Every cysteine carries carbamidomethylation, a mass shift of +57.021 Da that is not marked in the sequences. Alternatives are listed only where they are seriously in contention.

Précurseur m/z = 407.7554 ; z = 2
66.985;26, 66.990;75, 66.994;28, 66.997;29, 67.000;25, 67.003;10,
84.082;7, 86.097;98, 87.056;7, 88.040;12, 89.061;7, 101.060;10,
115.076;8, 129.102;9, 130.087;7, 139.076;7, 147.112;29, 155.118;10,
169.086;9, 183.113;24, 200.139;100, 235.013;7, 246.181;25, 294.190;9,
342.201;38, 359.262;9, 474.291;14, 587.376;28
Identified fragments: y1 (147.112); y2 (246.181); y3 (359.262); y4 (474.291); y5 (587.376); y5^2 (294.190); y1-H2O (129.102); y1-NH3 (130.087); a1 (87.056); a2 (200.139); internal IID (342.201); imm. K-NH3 (84.082); imm. L/I (86.097); imm. D (88.040)
Leading candidate: NIIDLVK (99%)
Molecular formula: C37H67N9O11
Calculated mass: 813.4960 Da
Precursor mass error: +0.3 ppm
Backbone bonds with an ion: 5 of 6
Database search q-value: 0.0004
Species: Caulobacter vibrioides
Stretches of unproven order: N1-I2

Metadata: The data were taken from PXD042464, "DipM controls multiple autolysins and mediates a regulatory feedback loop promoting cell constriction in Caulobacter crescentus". Species sampled: Caulobacter vibrioides. Proteolysis was carried out with trypsin. These are HCD spectra acquired on Q Exactive Plus.